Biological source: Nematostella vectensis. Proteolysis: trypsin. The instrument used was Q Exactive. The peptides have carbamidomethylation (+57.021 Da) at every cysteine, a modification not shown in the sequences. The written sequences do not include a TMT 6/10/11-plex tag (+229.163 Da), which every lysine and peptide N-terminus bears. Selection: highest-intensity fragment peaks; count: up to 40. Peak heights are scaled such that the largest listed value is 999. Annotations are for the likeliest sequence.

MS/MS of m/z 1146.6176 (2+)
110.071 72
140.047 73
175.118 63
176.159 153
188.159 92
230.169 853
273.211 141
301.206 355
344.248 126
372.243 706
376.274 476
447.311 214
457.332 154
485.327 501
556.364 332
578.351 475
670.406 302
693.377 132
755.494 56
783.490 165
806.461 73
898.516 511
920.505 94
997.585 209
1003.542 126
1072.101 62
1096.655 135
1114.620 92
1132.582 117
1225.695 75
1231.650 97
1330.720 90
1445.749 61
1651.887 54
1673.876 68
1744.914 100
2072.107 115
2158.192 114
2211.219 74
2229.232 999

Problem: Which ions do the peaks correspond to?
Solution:
mz,ion
376.27,y1 +K
447.31,y2 +A
578.35,y3 +M
693.38,y4 +D
806.46,y5 +L
920.51,y6 +N
301.21,b1 +A
372.24,b2 +A
485.33,b3 +I
556.36,b4 +A
670.41,b5 +N
783.49,b6 +L
898.52,b7 +D
997.59,b8 +V
1096.66,b9 +V
1225.70,b10 +E
1003.54,y7-CH4SO
1132.58,y8-CH4SO
1231.65,y9-CH4SO
1330.72,y10-CH4SO
1445.75,y11-CH4SO
273.21,a1
344.25,a2
457.33,a3
755.49,a6
1114.62,parent-CH4SO 2+
230.17,whole tag

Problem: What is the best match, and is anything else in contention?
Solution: AAIANLDVVEM[+15.9949]NLDMAK
Confidence in the match: 99%

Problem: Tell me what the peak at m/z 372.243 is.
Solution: Peak at m/z 372.243, assigned b2: the first 2 residues (AA), charge 1+.